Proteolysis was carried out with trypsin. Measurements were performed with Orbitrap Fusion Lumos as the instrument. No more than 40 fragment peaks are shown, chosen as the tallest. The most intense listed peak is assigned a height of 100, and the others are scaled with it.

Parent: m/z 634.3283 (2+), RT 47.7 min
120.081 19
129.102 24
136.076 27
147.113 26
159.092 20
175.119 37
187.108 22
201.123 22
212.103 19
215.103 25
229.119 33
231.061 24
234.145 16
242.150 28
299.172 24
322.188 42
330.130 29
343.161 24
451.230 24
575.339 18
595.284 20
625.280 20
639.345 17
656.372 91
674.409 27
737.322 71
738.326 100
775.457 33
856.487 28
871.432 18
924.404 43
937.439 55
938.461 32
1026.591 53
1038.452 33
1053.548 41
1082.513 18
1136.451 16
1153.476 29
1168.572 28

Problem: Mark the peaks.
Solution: y1 = 147.11 | y2 = 234.15 | y5 = 575.34 | y6 = 674.41 | y7 = 775.46 | y9 = 1053.55 | y10 = 1168.57 | b2 = 215.10 | b3 = 330.13 | y1-H2O = 129.10 | a2 = 187.11 | imm Y = 136.08

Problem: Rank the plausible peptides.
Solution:
- VDDYTVELVSK, probability 99%

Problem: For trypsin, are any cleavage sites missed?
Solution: No.

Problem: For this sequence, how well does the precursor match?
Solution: The mass error is +6.1 ppm, as the calculated m/z is 634.3245.

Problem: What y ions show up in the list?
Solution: y1, y2, y5, y6, y7, y9 and y10.